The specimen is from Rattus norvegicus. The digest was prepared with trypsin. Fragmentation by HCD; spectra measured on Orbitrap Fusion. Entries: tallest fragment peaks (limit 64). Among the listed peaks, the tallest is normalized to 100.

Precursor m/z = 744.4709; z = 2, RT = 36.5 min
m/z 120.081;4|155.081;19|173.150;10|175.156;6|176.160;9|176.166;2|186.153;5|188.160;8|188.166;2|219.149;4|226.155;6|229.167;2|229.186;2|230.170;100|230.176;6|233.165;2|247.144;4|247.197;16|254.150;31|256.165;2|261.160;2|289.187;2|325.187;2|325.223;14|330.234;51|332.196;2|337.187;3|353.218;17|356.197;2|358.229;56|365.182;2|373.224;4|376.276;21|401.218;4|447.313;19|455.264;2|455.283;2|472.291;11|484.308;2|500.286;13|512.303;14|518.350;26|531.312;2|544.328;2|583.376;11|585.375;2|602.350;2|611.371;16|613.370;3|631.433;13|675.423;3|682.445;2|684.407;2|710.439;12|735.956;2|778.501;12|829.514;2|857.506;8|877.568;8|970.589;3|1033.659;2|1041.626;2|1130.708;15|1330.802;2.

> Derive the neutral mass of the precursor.
1486.927 Da, which is the difference m/z − 1.00728 multiplied by 2.

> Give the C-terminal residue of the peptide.
Lysine, symbol K.

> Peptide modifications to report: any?
Yes. The peptide carries the following: a TMT 6/10/11-plex tag on the N-terminus and a TMT 6/10/11-plex tag on K10.

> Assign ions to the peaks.
120.081: F immonium, 155.081: int. PG, 219.149: int. VF-CO, 230.170: intact tag, 233.165: int. FI-CO, 247.144: int. VF, 254.150: int. PGV, 256.165: int. GVV, 261.160: int. FI, 330.234: a1, 332.196: int. FIA, 353.218: int. PGVV, 358.229: b1, 376.276: y1, 447.313: y2, 455.283: b2, 484.308: a3, 500.286: int. PGVVF, 512.303: b3, 518.350: y3, 583.376: a4, 611.371: b4, 613.370: int. PGVVFI, 631.433: y4, 682.445: a5, 710.439: b5, 735.956: p-NH3^2+, 778.501: y5, 829.514: a6, 857.506: b6, 877.568: y6, 970.589: b7, 1033.659: y8, 1041.626: b8, 1130.708: y9

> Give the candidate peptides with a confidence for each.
{"(+229.16)-QPGVVFIAAK(+229.16)": "near certain"}

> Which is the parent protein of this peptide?
Cathepsin D (Ctsd, P24268), residues 180 to 189.

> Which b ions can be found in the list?
b1, b2, b3, b4, b5, b6, b7 and b8.

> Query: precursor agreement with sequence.
A theoretical m/z of 744.4711 puts the error at -0.3 ppm.

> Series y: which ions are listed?
y1, y2, y3, y4, y5, y6, y8 and y9.